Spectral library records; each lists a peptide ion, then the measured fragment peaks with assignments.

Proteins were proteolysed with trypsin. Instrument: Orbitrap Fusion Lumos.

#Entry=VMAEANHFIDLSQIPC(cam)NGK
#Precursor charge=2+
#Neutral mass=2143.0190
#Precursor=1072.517
110.071|3 (imm H)
129.102|3 (y1-H2O)
155.118|3
201.086|2 (int(AE))
203.121|6 (a2)
204.134|5 (y2)
230.095|6 (int(PC(cam)-CO))
231.116|5 (b2)
252.108|2 (int(NH))
257.137|2 (int(HF-CO))
258.090|13 (int(PC(cam)))
281.125|2
283.140|2
285.133|3 (int(HF))
301.150|9 (y3-NH3)
318.176|17 (y3)
323.147|2 (int(ANH))
372.132|9 (int(PC(cam)N))
399.177|2 (int(NHF))
429.155|5 (int(PC(cam)NG))
443.167|2
447.164|4
461.180|7 (y4-NH3)
478.206|14 (y4)
513.246|3 (int(HFID))
523.227|3
540.217|3
557.244|6
558.233|19 (y5-NH3)
575.259|100 (y5)
599.249|2 (b6-NH3)
671.317|2 (y6-NH3)
688.341|7 (y6)
698.316|3
708.309|2
709.334|3
725.337|10 (a7)
736.306|2 (b7-NH3)
753.333|17 (b7)
827.376|2
841.410|3
855.381|3
872.402|7 (a8)
883.373|5 (b8-NH3)
898.411|3
900.401|21 (b8)
903.428|4 (y8)
955.485|2
996.456|3 (b9-NH3)
1013.484|13 (b9)
1016.510|3 (y9)
1111.480|4 (b10-NH3)
1128.512|21 (b10)
1131.541|2 (y10)
1224.573|4 (b11-NH3)
1241.592|12 (b11)
1310.625|8 (b12-H2O)
1328.640|7
1345.641|3
1391.693|2 (y12)
1438.669|12 (b13-H2O)
1456.685|13 (b13)
1569.769|8 (b14)
2144.022|3 (prec)
Confidence: firm

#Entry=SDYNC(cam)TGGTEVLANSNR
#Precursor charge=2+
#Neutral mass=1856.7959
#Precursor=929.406
132.077|5
133.042|3 (imm C(cam))
136.075|55 (imm Y)
157.060|3
175.071|2 (a2)
175.119|10 (y1)
178.213|2
202.081|2 (int(NS))
203.066|9 (b2)
233.091|3
234.090|2
250.119|3 (int(YN-CO))
251.102|4
261.086|5
272.135|4 (y2-NH3)
275.080|9 (int(NC(cam)))
278.113|18 (int(YN))
279.092|2
289.161|6 (y2)
299.135|2
320.124|3
347.134|3
348.119|4 (b3-H2O)
366.128|11 (b3)
376.127|3 (int(NC(cam)T))
376.193|16 (y3)
417.140|2
428.178|2
431.152|2
435.151|5
438.143|4 (int(YNC(cam)))
462.162|4 (b4-H2O)
463.146|3 (b4-NH3)
473.208|6 (y4-NH3)
479.187|3
480.170|10 (b4)
490.236|23 (y4)
497.199|3
527.227|2
544.246|4 (y5-NH3)
561.273|44 (y5)
623.184|2
640.202|5 (b5)
657.331|7 (y6-NH3)
674.230|2
674.357|52 (y6)
773.426|30 (y7)
884.454|3 (y8-H2O)
902.466|27 (y8)
1003.514|20 (y9)
1043.514|3 (y10-NH3)
1060.534|31 (y10)
1099.561|5
1100.539|7 (y11-NH3)
1101.528|2
1117.556|100 (y11)
1174.584|3
1200.594|4 (y12-H2O)
1201.579|7 (y12-NH3)
1218.604|63 (y12)
1269.604|7
1361.617|5 (y13-NH3)
1378.634|31 (y13)
1492.674|7 (y14)
Confidence: firm

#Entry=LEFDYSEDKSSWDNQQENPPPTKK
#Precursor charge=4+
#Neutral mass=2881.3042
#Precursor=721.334
101.071|5 (imm Q)
102.055|7 (imm E)
120.081|19 (imm F)
129.102|11 (y1-H2O)
136.075|22 (imm Y)
147.113|6 (y1)
159.091|4 (imm W)
197.128|3
215.139|59 (a2)
217.099|3
226.083|3
226.118|3
231.112|3
235.108|6 (int(FD-CO))
240.096|3
243.133|41 (b2)
243.160|3
249.123|6
251.101|9 (int(YS))
259.108|5
263.102|14 (int(FD))
275.207|3 (y2)
279.095|3 (int(DY))
332.109|3 (int(SED))
374.134|5
393.213|3 (int(PPPT))
424.251|7 (int(PPTK))
426.166|4 (int(FDY))
473.308|10 (y4)
521.308|11 (int(PPPTK))
539.321|3
552.347|3 (y5-H2O)
570.359|39 (y5)
649.405|6 (y6-H2O)
667.412|100 (y6)
719.288|3
764.428|6 (y7-NH3)
781.456|20 (y7)
866.354|3 (b7-H2O)
878.918|3
881.393|5
893.473|7 (y8-NH3)
910.495|20 (y8)
918.391|4
935.383|3
936.376|3
942.962|3
991.972|3
1021.521|5 (y9-NH3)
1038.562|11 (y9)
1099.478|4
1100.002|3
1101.535|3
1109.018|4
1181.522|4
1190.553|3
1239.049|3
1245.490|3
1360.511|3
1998.966|5 (y17)
2215.006|12 (y19)
2378.069|15 (y20)
2492.100|4
2639.183|9
Confidence: firm

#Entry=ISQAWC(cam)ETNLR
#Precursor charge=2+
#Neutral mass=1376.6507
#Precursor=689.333
101.071|20 (imm Q)
105.065|3
129.065|2
129.102|4
133.043|2 (imm C(cam))
136.076|4
147.112|2
155.081|2
155.118|2
159.091|10 (imm W)
172.108|4 (int(QA-CO))
173.128|5 (a2)
175.119|9 (y1)
181.060|2
182.092|2
183.113|3 (b2-H2O)
189.087|5
200.103|4 (int(QA))
200.138|2
201.123|4 (b2)
215.138|3
216.097|15 (int(SQ))
217.081|10
258.123|3 (int(AW))
270.108|2
271.175|2 (y2-NH3)
287.134|12 (int(SQA))
288.202|4 (y2)
297.119|2
311.170|11 (b3-H2O)
329.183|6 (b3)
369.152|2
372.225|2 (a4)
385.219|2 (y3-NH3)
386.180|2 (int(QAW))
397.245|3
400.219|8 (b4)
402.247|5 (y3)
472.702|2
473.213|2 (int(SQAW))
481.214|2 (y7-NH3++)
503.292|15 (y4)
541.284|2
632.336|24 (y5)
702.310|2
773.341|2
775.347|3
792.365|73 (y6)
811.433|2
813.441|3
887.445|2
940.466|2
941.478|4
942.474|4
960.445|2
961.427|4 (y7-NH3)
978.444|100 (y7)
1049.481|74 (y8)
1055.569|2
1159.527|21 (y9-H2O)
1160.505|4 (y9-NH3)
1177.543|10 (y9)
1246.551|3 (y10-H2O)
1264.576|16 (y10)
Confidence: firm

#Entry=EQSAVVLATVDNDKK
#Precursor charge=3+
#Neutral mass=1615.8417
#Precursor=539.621
102.055|3 (a1)
120.081|3
129.066|13
129.102|6 (y1-H2O)
131.118|19
147.113|5 (y1)
159.076|4
171.149|4
185.165|5
187.071|6
195.076|3
199.144|4
208.097|3
212.102|6
213.159|4
223.071|3
225.123|11
240.098|13 (b2-H2O)
242.150|24
258.109|7 (b2)
258.144|13 (int(SAV))
275.207|7 (y2)
278.151|13
300.155|5
309.119|6
313.187|6
327.130|8 (b3-H2O)
357.214|6 (int(SAVV))
369.136|5
380.156|5
398.166|7 (b4-H2O)
444.173|3 (int(VDND))
464.217|8
465.216|20
473.232|4
497.233|5 (b5-H2O)
504.277|6 (y4)
515.245|4 (b5)
558.263|4
577.301|4
578.303|7
579.299|11
614.312|5 (b6)
619.304|14 (y5)
708.347|3
718.372|12 (y6)
763.363|3
764.367|9
765.367|21
819.419|32 (y7)
834.402|7
835.404|29
836.404|100
872.441|6 (y8-H2O)
890.457|42 (y8)
946.439|5
946.452|29
947.436|26
964.462|16
985.529|8 (y9-H2O)
1003.540|32 (y9)
1084.599|4 (y10-H2O)
1102.608|16 (y10)
1359.748|5 (y13)
Confidence: firm